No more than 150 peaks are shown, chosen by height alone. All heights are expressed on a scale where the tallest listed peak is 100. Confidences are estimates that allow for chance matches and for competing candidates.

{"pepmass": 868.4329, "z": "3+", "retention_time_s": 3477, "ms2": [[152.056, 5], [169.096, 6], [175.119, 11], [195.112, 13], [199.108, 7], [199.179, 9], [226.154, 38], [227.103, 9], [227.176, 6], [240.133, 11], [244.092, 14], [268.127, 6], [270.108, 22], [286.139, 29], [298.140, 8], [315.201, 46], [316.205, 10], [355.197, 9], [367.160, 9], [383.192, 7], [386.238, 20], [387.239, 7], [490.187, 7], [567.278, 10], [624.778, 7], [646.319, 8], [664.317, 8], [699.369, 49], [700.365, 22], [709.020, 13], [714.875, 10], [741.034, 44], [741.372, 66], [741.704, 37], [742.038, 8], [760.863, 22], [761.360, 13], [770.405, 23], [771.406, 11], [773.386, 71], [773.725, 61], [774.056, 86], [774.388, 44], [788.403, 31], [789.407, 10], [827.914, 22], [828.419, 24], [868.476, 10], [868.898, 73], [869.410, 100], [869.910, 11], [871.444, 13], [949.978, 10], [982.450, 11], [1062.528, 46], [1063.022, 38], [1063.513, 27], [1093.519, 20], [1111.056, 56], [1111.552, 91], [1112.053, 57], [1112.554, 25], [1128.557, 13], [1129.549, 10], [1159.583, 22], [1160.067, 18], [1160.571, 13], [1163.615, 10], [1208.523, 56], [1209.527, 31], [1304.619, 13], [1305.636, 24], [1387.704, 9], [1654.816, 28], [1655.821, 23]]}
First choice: GDLPPPEAATPETAKEQTAPSEAPAK - 90%
Modified residues: none
Chemical formula: C112H179N29O42
Precursor mass error: +0.2 ppm
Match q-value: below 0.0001
Protein's organism: Ruegeria pomeroyi
Precursor neutral mass: 2602.277 Da
Order not shown by the fragments: G1-L3, P6-T10, P11-E12, T13-K15, E16-Q17, P20-E22, P24-K26
Fragment matches: int APA at 240.133 | b3-H2O at 268.127 | b3 at 286.139 | int PEA at 298.140 | y3 at 315.201 | y3+i at 316.205 | a4 at 355.197 | b4 at 383.192 | y4 at 386.238 | y4+i at 387.239 | int PPEAAT at 567.278 | y7 at 699.369 | y14^2 at 714.875 | y8 at 770.405 | y8+i at 771.406 | y23^3 at 773.386 | y23^3+i at 773.725 | y23^3+2i at 774.056 | y23^3+3i at 774.388 | y16^2 at 827.914 | y16^2+i at 828.419 | y9 at 871.444 | y21^2 at 1062.528 | y21^2+i at 1063.022 | y22^2 at 1111.056 | y22^2+i at 1111.552 | y22^2+2i at 1112.053 | y22^2+3i at 1112.554 | y11 at 1128.557 | y23^2 at 1159.583 | y16 at 1654.816 | y16+i at 1655.821

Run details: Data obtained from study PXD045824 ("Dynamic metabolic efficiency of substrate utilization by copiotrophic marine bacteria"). The study covers Alteromonas macleodii and Ruegeria pomeroyi DSS-3. Sample details: strain: DSS-3; material: cells; medium: acetate. Protease: trypsin. Measurements were performed with Orbitrap Fusion as the instrument.